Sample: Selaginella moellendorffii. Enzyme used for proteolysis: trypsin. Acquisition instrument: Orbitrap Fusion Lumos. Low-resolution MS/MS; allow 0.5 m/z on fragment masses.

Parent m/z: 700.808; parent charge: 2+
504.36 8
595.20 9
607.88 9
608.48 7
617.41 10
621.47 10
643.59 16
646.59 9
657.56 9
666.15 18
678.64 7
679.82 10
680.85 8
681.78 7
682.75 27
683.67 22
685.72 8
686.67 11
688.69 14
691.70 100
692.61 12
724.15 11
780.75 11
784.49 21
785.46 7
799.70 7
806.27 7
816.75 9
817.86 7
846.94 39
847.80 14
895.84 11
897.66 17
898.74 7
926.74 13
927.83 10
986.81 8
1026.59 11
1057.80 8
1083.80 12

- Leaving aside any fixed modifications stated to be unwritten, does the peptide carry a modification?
  No modification to report.

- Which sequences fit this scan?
  ADMGELYDMDIK (firm)

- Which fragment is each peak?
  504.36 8 b5
595.20 9 n/a
607.88 9 y10^2
608.48 7 n/a
617.41 10 b6
621.47 10 y5
643.59 16 n/a
646.59 9 n/a
657.56 9 n/a
666.15 18 n/a
678.64 7 n/a
679.82 10 n/a
680.85 8 n/a
681.78 7 n/a
682.75 27 n/a
683.67 22 n/a
685.72 8 n/a
686.67 11 n/a
688.69 14 n/a
691.70 100 p-H2O^2
692.61 12 n/a
724.15 11 n/a
780.75 11 n/a
784.49 21 y6
785.46 7 y6 isotope
799.70 7 n/a
806.27 7 n/a
816.75 9 n/a
817.86 7 n/a
846.94 39 n/a
847.80 14 n/a
895.84 11 n/a
897.66 17 y7
898.74 7 y7 isotope
926.74 13 n/a
927.83 10 n/a
986.81 8 n/a
1026.59 11 b9 or y8
1057.80 8 n/a
1083.80 12 y9

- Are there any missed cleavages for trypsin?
  The peptide contains none.

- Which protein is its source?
  Glycosyltransferase in CAZY family GT24 (GT24A1, D8T892), residues 1405 to 1416.